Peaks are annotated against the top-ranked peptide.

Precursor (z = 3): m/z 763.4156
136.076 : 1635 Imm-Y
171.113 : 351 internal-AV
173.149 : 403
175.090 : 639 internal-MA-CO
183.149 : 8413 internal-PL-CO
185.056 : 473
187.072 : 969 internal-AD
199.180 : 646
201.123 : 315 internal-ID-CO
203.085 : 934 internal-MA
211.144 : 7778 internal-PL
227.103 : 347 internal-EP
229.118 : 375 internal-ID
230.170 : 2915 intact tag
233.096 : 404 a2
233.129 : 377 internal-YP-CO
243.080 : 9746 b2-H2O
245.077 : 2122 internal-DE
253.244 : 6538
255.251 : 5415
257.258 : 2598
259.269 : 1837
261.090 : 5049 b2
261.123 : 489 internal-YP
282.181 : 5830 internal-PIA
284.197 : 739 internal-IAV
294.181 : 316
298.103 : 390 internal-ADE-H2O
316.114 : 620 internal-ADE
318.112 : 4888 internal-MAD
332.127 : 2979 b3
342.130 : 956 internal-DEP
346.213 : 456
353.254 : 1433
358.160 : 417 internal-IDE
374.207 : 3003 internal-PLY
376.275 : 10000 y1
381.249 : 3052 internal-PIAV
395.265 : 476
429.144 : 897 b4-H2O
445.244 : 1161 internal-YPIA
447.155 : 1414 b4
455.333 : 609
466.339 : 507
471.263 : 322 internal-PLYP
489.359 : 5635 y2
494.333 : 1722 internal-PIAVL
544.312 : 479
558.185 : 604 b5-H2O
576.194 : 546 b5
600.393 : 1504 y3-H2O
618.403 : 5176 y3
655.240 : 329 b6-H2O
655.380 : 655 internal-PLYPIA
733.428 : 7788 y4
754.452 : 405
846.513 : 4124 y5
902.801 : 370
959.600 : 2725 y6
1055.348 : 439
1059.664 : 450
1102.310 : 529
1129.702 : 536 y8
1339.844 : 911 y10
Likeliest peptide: [Acetyl]-SMADEPLYPIAVLIDELK[TMT6plex], confident, 99%
Calculated monoisotopic mass: 2287.2224 Da | Precursor mass error: +1.1 ppm | Share of listed intensity explained: 82% | Bond coverage: 12 of 17 | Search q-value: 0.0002 | Organism: Pisum sativum | Measured neutral mass: 2287.225 Da | Order not shown by the fragments: S1-M2, P6-Y8, P9-I10, A11-V12

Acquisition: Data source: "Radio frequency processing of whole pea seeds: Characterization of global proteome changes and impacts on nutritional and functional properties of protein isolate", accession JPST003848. Sample species: Lathyrus oleraceus subsp. oleraceus. The sample: material: seed protein isolate. The peptides result from digestion with trypsin. The measurements were made on Q Exactive.